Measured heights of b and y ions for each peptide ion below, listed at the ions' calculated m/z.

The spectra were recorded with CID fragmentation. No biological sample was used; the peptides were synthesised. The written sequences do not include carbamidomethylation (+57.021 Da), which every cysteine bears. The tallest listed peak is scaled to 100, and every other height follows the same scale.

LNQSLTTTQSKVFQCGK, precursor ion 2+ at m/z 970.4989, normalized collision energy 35
1384.689: 100.00 (y12)
639.292: 75.93 (y5)
1283.641: 74.71 (y11)
953.487: 73.49 (y8)
1182.594: 56.64 (y10)
1301.706: 51.81 (b12)
738.360: 33.74 (y6)
856.935: 30.13 (y15^2+)
1576.833: 27.71 (b14)
913.957: 26.51 (y16^2+)
1448.774: 26.51 (b13)
866.455: 25.29 (y7)
364.165: 21.69 (y3)
1081.546: 20.48 (y9)
1584.805: 19.27 (y14)
792.906: 15.66 (y14^2+)
1497.773: 15.66 (y13)
492.223: 14.45 (y4)
692.848: 13.26 (y12^2+)
749.390: 12.05 (y13^2+)
1202.638: 9.64 (b11)
897.446: 8.44 (b16^2+)
1074.543: 8.44 (b10)
1736.864: 8.44 (b15)
859.452: 7.23 (b8)
556.309: 6.02 (b5)
657.357: 6.02 (b6)
724.891: 4.82 (b13^2+)
758.404: 4.82 (b7)
788.920: 4.82 (b14^2+)
356.193: 3.61 (b3)
443.225: 3.61 (b4)
987.511: 3.61 (b9)
541.277: 2.41 (y9^2+)
591.800: 2.41 (y10^2+)
642.324: 2.41 (y11^2+)
868.935: 2.41 (b15^2+)
477.247: 1.20 (y8^2+)
601.822: 1.20 (b11^2+)
651.357: 1.20 (b12^2+)

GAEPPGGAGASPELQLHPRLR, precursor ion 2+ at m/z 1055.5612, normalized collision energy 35
927.011: 100.00 (y18^2+)
1032.642: 8.00 (y8)
829.958: 5.00 (y16^2+)
991.532: 4.00 (y19^2+)
1569.766: 4.00 (b17)
541.357: 2.00 (y4)
852.385: 2.00 (b11)
1258.738: 2.00 (y10)
1936.004: 2.00 (b20)
678.416: 1.00 (y5)
737.418: 1.00 (y13^2+)
878.484: 1.00 (y17^2+)
911.963: 1.00 (b19^2+)
919.558: 1.00 (y7)
1027.051: 1.00 (y20^2+)
1078.480: 1.00 (b13)

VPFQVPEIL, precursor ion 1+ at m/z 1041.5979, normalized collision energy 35
571.324: 100.00 (b5)
910.503: 75.00 (b8)
472.255: 56.98 (b4)
471.281: 18.99 (y4)
797.419: 11.00 (b7)
570.350: 10.00 (y5)
698.408: 7.00 (y6)
942.529: 4.00 (y8)
668.377: 2.00 (b6)
845.477: 2.00 (y7)
344.197: 1.00 (b3)

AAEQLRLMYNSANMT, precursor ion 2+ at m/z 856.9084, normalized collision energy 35
797.379: 100.00 (b14^2+)
731.859: 34.01 (b13^2+)
913.492: 32.01 (b8)
800.324: 18.01 (y7)
1076.556: 18.01 (b9)
1190.599: 13.00 (b10)
782.452: 11.00 (b7)
1348.668: 11.00 (b12)
637.261: 7.00 (y6)
669.368: 7.00 (b6)
931.365: 4.00 (y8)
1277.631: 4.00 (b11)
523.218: 3.00 (y5)
639.319: 3.00 (b11^2+)
1044.449: 3.00 (y9)
1462.711: 3.00 (b13)
365.149: 2.00 (y3)
674.838: 2.00 (b12^2+)
785.871: 2.00 (y13^2+)
1200.550: 2.00 (y10)
436.186: 1.00 (y4)
513.267: 1.00 (b5)
595.803: 1.00 (b10^2+)
821.390: 1.00 (y14^2+)

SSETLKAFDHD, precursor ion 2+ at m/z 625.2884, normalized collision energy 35
732.331: 100.00 (y6)
604.236: 98.68 (y5)
558.770: 81.84 (b10^2+)
538.256: 71.44 (y9^2+)
979.473: 68.85 (b9)
845.415: 58.45 (y7)
581.772: 57.13 (y10^2+)
533.199: 38.96 (y4)
271.104: 29.86 (y2)
717.378: 29.86 (b7)
946.463: 29.86 (y8)
864.446: 28.56 (b8)
473.735: 27.27 (y8^2+)
518.246: 22.08 (b5)
386.131: 18.18 (y3)
405.162: 14.28 (b4)
490.240: 14.28 (b9^2+)
1075.505: 9.09 (y9)
646.341: 7.79 (b6)
423.211: 5.19 (y7^2+)
304.114: 3.90 (b3)
359.193: 3.90 (b7^2+)
323.674: 2.60 (b6^2+)
366.669: 2.60 (y6^2+)
302.622: 1.30 (y5^2+)
432.727: 1.30 (b8^2+)
1116.532: 1.30 (b10)

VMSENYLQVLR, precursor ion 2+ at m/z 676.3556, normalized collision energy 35
1121.595: 100.00 (y9)
628.414: 52.98 (y5)
515.330: 46.00 (y4)
905.520: 34.01 (y7)
561.234: 32.01 (b5)
387.271: 26.00 (y3)
791.477: 23.00 (y6)
1177.592: 21.00 (b10)
288.203: 18.01 (y2)
626.821: 18.01 (y10^2+)
1064.508: 15.00 (b9)
1034.563: 13.00 (y8)
837.381: 12.00 (b7)
965.440: 12.00 (b8)
724.297: 10.00 (b6)
231.116: 9.00 (b2)
318.148: 3.00 (b3)
447.191: 3.00 (b4)
1252.635: 2.00 (y10)
453.264: 1.00 (y7^2+)

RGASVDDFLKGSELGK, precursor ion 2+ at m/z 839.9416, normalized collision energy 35
831.493: 100.00 (y8)
701.321: 85.01 (b7)
961.474: 68.99 (b9)
978.562: 60.99 (y9)
1089.569: 52.98 (b10)
586.294: 49.00 (b6)
590.314: 39.99 (y6)
1093.589: 32.01 (y10)
718.409: 18.01 (y7)
1362.665: 18.01 (b13)
848.390: 17.00 (b8)
766.889: 15.00 (b15^2+)
317.218: 9.00 (y3)
738.378: 8.00 (b14^2+)
1146.590: 7.00 (b11)
533.293: 6.00 (y5)
681.836: 6.00 (b13^2+)
471.267: 5.00 (b5)
573.799: 5.00 (b11^2+)
1233.622: 5.00 (b12)
1475.749: 5.00 (b14)
446.261: 3.00 (y4)
617.315: 3.00 (b12^2+)
372.199: 2.00 (b4)
489.785: 2.00 (y9^2+)
545.288: 2.00 (b10^2+)
604.812: 2.00 (y11^2+)
654.346: 2.00 (y12^2+)
761.891: 2.00 (y15^2+)
1208.616: 2.00 (y11)
1522.775: 2.00 (y15)
1532.770: 2.00 (b15)
285.167: 1.00 (b3)
733.380: 1.00 (y14^2+)
1465.753: 1.00 (y14)

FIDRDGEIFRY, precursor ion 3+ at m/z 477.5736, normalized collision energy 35
585.781: 100.00 (y9^2+)
485.251: 29.00 (y3)
642.323: 29.00 (y10^2+)
598.335: 14.00 (y4)
261.160: 11.00 (b2)
833.379: 11.00 (b7)
299.671: 9.00 (y4^2+)
417.193: 9.00 (b7^2+)
182.081: 7.00 (y1)
625.320: 7.00 (b10^2+)
528.267: 6.00 (y8^2+)
338.182: 4.00 (y2)
364.192: 4.00 (y5^2+)
450.217: 3.00 (y7^2+)
243.129: 2.00 (y3^2+)
647.315: 1.00 (b5)
704.336: 1.00 (b6)
727.377: 1.00 (y5)

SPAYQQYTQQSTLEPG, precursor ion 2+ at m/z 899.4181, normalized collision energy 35
1625.744: 100.00 (b14)
1496.702: 37.99 (b13)
838.373: 27.00 (b7)
1195.538: 15.00 (b10)
960.463: 13.00 (y9)
1067.479: 13.00 (b9)
731.357: 12.00 (y7)
939.421: 9.00 (b8)
302.135: 8.00 (y3)
675.310: 8.00 (b6)
859.416: 8.00 (y8)
547.251: 7.00 (b5)
1282.570: 7.00 (b11)
1383.618: 7.00 (b12)
603.298: 6.00 (y6)
419.193: 3.00 (b4)
1123.527: 3.00 (y10)
1251.585: 3.00 (y11)
1379.644: 3.00 (y12)
415.219: 2.00 (y4)
516.266: 2.00 (y5)

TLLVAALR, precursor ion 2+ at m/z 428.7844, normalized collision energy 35
642.430: 100.00 (y6)
215.139: 40.99 (b2)
529.346: 39.99 (y5)
328.223: 30.00 (b3)
359.240: 10.00 (y3)
321.719: 8.00 (y6^2+)
498.329: 6.00 (b5)
175.119: 4.00 (y1)
288.203: 3.00 (y2)
569.366: 2.00 (b6)
682.450: 2.00 (b7)

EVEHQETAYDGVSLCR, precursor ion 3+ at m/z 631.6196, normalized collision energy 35
535.266: 100.00 (y4)
679.797: 68.99 (b12^2+)
723.313: 32.01 (b13^2+)
448.234: 31.01 (y3)
691.356: 28.00 (y6)
601.752: 24.00 (b10^2+)
544.238: 20.00 (b9^2+)
806.383: 17.00 (y7)
485.227: 14.00 (y8^2+)
335.150: 13.00 (y2)
924.406: 13.00 (b8)
859.870: 10.00 (b15^2+)
779.855: 8.00 (b14^2+)
462.707: 7.00 (b8^2+)
623.278: 6.00 (b5)
969.446: 6.00 (y8)
403.695: 5.00 (y7^2+)
1087.469: 4.00 (b9)
317.671: 3.00 (y5^2+)
376.664: 3.00 (b6^2+)
853.369: 3.00 (b7)
1259.517: 3.00 (b11)
346.181: 2.00 (y6^2+)
520.745: 2.00 (y9^2+)
571.269: 2.00 (y10^2+)
752.321: 2.00 (b6)
768.349: 2.00 (y13^2+)
882.404: 2.00 (y15^2+)
1202.496: 2.00 (b10)
229.118: 1.00 (b2)
427.188: 1.00 (b7^2+)
495.220: 1.00 (b4)
832.870: 1.00 (y14^2+)

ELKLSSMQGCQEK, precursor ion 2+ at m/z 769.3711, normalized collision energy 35
1054.429: 100.00 (y9)
704.850: 62.84 (y12^2+)
648.308: 60.01 (y11^2+)
1167.513: 57.13 (y10)
621.266: 28.56 (y5)
967.397: 28.56 (y8)
484.313: 25.71 (b4)
749.325: 20.00 (y6)
880.365: 20.00 (y7)
567.768: 14.28 (b10^2+)
571.345: 8.57 (b5)
658.377: 8.57 (b6)
440.686: 5.71 (y7^2+)
564.245: 5.71 (y4)
789.417: 5.71 (b7)
917.476: 5.71 (b8)
276.155: 2.86 (y2)
404.214: 2.86 (y3)
1391.629: 2.86 (b12)